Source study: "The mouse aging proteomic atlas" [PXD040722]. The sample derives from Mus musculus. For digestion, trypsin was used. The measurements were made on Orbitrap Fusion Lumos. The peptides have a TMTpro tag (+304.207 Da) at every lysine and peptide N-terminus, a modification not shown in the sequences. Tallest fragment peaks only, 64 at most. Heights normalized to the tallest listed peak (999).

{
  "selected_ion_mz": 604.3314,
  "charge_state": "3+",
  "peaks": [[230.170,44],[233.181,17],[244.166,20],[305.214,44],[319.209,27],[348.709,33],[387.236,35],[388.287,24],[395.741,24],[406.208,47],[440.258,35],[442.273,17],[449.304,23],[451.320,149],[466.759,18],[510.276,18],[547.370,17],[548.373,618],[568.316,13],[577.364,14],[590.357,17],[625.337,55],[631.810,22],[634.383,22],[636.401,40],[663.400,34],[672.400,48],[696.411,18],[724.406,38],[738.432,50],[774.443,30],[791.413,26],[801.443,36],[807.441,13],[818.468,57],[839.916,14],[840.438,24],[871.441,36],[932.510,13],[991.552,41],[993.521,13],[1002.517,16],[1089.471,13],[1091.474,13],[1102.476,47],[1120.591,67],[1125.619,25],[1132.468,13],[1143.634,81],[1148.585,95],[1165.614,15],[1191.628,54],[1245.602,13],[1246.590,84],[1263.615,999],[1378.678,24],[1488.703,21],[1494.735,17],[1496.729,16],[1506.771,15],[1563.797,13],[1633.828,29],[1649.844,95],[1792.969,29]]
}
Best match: REVENSEDPK
Conf.: high, 99%
Modifications: only the fixed ones | Calculated mass: 1809.9718 Da | Precursor error: +0.3 ppm | Explained intensity: 64% | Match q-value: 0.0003 | Taxon: Mus musculus | Residues the ladder does not order: R1-E2, V3-E4
Interpreted peaks: y1+ 451.320, y2+ 548.373, y3+ 663.400, y6+ 993.521, b2+ 590.357, b4+ 818.468, b5+ 932.510, b5++ 466.759, b6++ 510.276, b7+ 1148.585, b8+ 1263.615, b3-NH3+ 672.400, b4-NH3+ 801.443, b6-NH3+ 1002.517, b8-H2O+ 1245.602, b8-NH3+ 1246.590, a7+ 1120.591, whole tag 305.214